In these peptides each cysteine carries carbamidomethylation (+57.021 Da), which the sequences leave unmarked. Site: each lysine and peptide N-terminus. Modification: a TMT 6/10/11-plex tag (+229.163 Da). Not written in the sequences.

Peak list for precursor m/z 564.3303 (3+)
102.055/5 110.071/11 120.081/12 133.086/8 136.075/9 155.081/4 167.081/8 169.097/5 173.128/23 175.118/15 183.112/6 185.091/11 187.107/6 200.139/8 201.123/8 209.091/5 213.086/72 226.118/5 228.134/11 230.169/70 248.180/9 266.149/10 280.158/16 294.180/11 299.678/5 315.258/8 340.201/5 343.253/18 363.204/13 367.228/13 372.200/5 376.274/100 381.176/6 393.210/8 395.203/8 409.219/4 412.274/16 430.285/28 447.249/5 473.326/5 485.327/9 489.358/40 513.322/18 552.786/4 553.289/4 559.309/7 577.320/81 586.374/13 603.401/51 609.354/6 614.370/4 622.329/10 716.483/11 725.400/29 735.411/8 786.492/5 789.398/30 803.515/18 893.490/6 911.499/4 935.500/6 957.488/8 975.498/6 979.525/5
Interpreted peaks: y1 at 376.274; y2 at 489.358; y3 at 603.401; y4 at 716.483; y5 at 803.515; b1 at 343.253; b2 at 430.285; b3 at 577.320; b5 at 789.398; b7 at 975.498; y3-NH3 at 586.374; y5-NH3 at 786.492; b2-H2O at 412.274; b3-CH4SO at 513.322; b3-H2O at 559.309; b5-CH4SO at 725.400; b7-CH4SO at 911.499; b7-H2O at 957.488; a1 at 315.258; internal VS-H2O at 169.097; internal SL-CO at 173.128; internal SL-H2O at 183.112; internal PD-CO at 185.091; internal VS at 187.107; internal LN-CO at 200.139; internal SL at 201.123; internal PD at 213.086; internal LN at 228.134; intact tag at 230.169
Peptide: ISM(+15.99)PDVSLNLK
Confidence: 99%
Modified residues: oxidation on M3
Molecular formula: C69[13C]8H133N15[15N]2O22S
Intensity explained: 73%
Organism: Mus musculus
Precursor neutral mass: 1689.969 Da

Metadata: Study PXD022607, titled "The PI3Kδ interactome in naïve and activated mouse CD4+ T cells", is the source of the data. The sample is from Mus musculus. Conditions of this sample: material: CD4+ T cell blasts; extract: streptavidin affinity purification; mixed: p110δ-AviTag vs control pull-down, unstimulated vs TCR-stimulated. The enzyme used for digestion was trypsin. Instrument and fragmentation method: Q Exactive Plus, HCD.